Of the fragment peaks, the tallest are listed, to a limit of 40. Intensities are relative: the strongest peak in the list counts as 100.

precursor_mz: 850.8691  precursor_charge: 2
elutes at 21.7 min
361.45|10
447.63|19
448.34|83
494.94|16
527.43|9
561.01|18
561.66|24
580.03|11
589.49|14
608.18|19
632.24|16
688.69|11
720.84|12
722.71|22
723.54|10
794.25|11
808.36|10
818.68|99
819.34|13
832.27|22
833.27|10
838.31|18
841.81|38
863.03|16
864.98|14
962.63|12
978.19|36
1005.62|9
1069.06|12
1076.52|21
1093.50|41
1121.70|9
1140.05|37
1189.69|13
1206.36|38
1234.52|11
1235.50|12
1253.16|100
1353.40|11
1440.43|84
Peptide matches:
1) LM(+15.99)SM(+15.99)IDDC(+57.02)AAISGER [0.99]
Molecular formula: C66H113N19O27S3 | Calculated monoisotopic mass: 1699.7215 Da | Mass error: +1.2 ppm | Matched intensity: 62% | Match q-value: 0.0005 | Protein: Acyl-CoA hydrolase (C8U37_1295, A0A2T5I952) | Protein's organism: Trichococcus patagoniensis | Neutral mass: 1699.724 Da
Identified fragments: 448.34 y4, 561.01 y5 +I, 632.24 y6 +A, 863.03 y8 +C(+57.02)A, 978.19 y9 +D, 1093.50 y10 +D, 1206.36 y11 +I, 1353.40 y12 +M(+15.99), 1440.43 y13 +S, 720.84 y13²⁺, 794.25 y14²⁺ +M(+15.99), 494.94 b4, 608.18 b5 +I, 838.31 b7 +DD, 1069.06 b9 +C(+57.02)A, 1140.05 b10 +A, 1253.16 b11 +I, 580.03 a5, 841.81 parent-H2O²⁺

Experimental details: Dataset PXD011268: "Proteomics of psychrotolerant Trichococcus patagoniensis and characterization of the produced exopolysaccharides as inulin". Sample source (organism): Trichococcus patagoniensis. Sample conditions: strain: DSM 18806T; material: cells; treatment: growth at 30 °C; extract: French press lysate, in-gel tryptic digest; fraction: gel slice d. Protease used: trypsin. Mass spectrometer: LTQ Orbitrap. Fragmentation method: CID. Fragments were measured at unit resolution, so match them within 0.5 m/z.